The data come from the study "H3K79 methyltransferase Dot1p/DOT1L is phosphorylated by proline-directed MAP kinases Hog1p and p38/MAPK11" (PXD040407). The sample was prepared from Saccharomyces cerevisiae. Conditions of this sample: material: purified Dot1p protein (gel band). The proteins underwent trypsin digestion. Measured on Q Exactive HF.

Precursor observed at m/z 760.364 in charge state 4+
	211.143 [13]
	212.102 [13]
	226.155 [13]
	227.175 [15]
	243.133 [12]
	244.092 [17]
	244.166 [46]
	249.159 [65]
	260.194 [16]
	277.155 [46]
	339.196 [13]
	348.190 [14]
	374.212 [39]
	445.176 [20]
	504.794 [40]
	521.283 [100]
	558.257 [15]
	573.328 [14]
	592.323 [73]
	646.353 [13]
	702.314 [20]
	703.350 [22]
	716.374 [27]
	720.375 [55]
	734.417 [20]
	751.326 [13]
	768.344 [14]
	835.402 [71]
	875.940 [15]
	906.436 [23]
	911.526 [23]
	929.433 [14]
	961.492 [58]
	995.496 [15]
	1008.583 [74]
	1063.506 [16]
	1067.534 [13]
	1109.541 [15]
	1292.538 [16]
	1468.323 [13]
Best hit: NPPGILAAMNDSIATAHADSNAADQAFAQR
Estimated probability: 90%
Modified residues: none; Formula: C127H200N40O45S; Matched intensity: 47%; Cleavages seen: 9 of 29; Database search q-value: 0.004; Source protein: Myosin-3 (MYO3, P36006); Location: 475-504; Organism: Saccharomyces cerevisiae
Fragment annotation: y3 at 374.212 | y4 at 521.283 | y5 at 592.323 | y6 at 720.375 | y7 at 835.402 | y8 at 906.436 | y18++ at 929.433 | b2 at 212.102 | b8 at 734.417 | y6-NH3 at 703.350 | b7-NH3 at 646.353 | b10-H2O at 961.492 | internal IL at 227.175 | internal DQ at 244.092